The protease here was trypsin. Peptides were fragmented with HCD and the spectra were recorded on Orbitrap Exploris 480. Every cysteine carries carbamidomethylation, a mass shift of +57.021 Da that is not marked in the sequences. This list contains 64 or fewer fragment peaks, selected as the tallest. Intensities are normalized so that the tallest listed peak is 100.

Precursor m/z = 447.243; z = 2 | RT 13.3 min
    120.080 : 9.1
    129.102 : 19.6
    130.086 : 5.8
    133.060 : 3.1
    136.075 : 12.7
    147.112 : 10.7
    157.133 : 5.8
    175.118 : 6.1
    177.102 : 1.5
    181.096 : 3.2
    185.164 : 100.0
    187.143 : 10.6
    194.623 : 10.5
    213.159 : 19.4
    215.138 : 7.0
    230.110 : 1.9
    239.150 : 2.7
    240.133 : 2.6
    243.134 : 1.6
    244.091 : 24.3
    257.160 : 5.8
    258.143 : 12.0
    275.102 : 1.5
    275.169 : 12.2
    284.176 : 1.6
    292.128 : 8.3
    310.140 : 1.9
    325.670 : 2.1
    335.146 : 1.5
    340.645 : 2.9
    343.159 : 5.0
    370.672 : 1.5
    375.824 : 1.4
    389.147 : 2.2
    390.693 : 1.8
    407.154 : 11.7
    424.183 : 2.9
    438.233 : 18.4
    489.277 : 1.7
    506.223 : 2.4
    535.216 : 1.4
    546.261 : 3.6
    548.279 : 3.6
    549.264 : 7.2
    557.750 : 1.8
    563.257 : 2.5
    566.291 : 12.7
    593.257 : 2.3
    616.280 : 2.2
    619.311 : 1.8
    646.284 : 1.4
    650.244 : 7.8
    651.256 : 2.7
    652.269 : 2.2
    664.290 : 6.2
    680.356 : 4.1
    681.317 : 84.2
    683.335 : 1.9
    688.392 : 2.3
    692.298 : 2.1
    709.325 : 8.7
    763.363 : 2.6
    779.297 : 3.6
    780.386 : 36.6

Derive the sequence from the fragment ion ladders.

Precursor neutral mass is 892.471 Da (m/z 447.243, charge state 2+).

y-ion series, C-terminus onward, starting at 19.018 (water plus a proton):
y1 147.112: +128.094 = K
y2 275.169: +128.057 = Q
y3 438.233: +163.064 = Y
y4 566.291: +128.058 = Q
y5 681.317: +115.026 = D
y6 780.386: +99.069 = V
The whole peptide (MH+) lies 113.09 above the last y ion, matching L/I

b series read N-terminus first; origin at a proton (1.007):
b2 213.159: +212.152 = tentatively L/I + V, order unknown
b(n) 619.311: +406.152 = a gap that this step does not resolve
Step from the last b ion to MH+ less water: 256.16 = tentatively K + Q, order unknown

This spectrum was matched to LVDQYQK, which has a computed mass of 892.465 Da. Telling L from I takes more than these masses.

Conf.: 0.90
Peak identities: 147.11 -> y1 | 275.17 -> y2 | 438.23 -> y3 | 566.29 -> y4 | 681.32 -> y5 | 780.39 -> y6 | 390.69 -> y6++ | 213.16 -> b2 | 619.31 -> b5 | 129.10 -> y1-H2O | 130.09 -> y1-NH3 | 257.16 -> y2-H2O | 258.14 -> y2-NH3 | 548.28 -> y4-H2O | 549.26 -> y4-NH3 | 664.29 -> y5-NH3 | 763.36 -> y6-NH3 | 185.16 -> a2 | 244.09 -> int DQ | 292.13 -> int QY | 343.16 -> int VDQ | 407.15 -> int DQY | 506.22 -> int VDQY | 535.22 -> int DQYQ | 136.08 -> Y immonium